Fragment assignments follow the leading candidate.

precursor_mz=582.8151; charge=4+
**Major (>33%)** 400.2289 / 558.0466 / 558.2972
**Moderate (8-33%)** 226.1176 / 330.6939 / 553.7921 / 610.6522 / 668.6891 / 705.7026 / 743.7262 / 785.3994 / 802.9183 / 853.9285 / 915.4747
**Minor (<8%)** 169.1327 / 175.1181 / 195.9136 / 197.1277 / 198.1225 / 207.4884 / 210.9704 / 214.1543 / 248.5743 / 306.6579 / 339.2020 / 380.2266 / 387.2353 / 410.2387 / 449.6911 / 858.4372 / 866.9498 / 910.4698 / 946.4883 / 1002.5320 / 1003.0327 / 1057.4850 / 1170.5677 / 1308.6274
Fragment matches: 175.1181 y(1) +R, 400.2289 y(3) +PQ, 306.6579 y(5) 2+ +PD, 785.3994 y(14) 2+, 853.9285 y(15) 2+ +H, 910.4698 y(16) 2+ +I, 1002.5320 y(18) 2+ +LA, 668.6891 y(18) 3+, 743.7262 y(20) 3+ +PQ, 558.0466 y(20) 4+, 197.1277 b(2) +VP, 380.2266 b(7) 2+, 169.1327 a(2), 339.2020 internal-PQL, 410.2387 internal-PQLA, 558.2972 y(20) 4+ M+1, 1003.0327 y(18) 2+ M+1
Candidates:
  VPQLAIHLSDDRKGVSPDPQR [90%]
Theoretical neutral mass: 2327.2346 Da; Matched intensity: 73%; Backbone bonds with an ion: 9 of 20; Source protein: Probable M18 family aminopeptidase 2 (apeB, I7FLC6); Protein positions: 147-167; Neutral mass: 2327.231 Da; Residues whose order the peaks leave open: L4-A5, L8-S16, P17-D18, P19-Q20

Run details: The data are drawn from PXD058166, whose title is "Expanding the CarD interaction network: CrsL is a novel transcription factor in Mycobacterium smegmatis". The sample material stems from Mycolicibacterium smegmatis. Experimental condition: material: cells; genotype: ApeB-FLAG; treatment: anhydrotetracycline induction; dose: 10 ng/mL anhydrotetracycline; time: exponential phase (6 h); medium: Middlebrook 7H9 with 0.2% glycerol and 0.05% Tween 80; extract: anti-FLAG immunoprecipitation eluate. Proteolysis was carried out with trypsin. The fragmentation method was HCD, and the measurements were made on Orbitrap Fusion Lumos.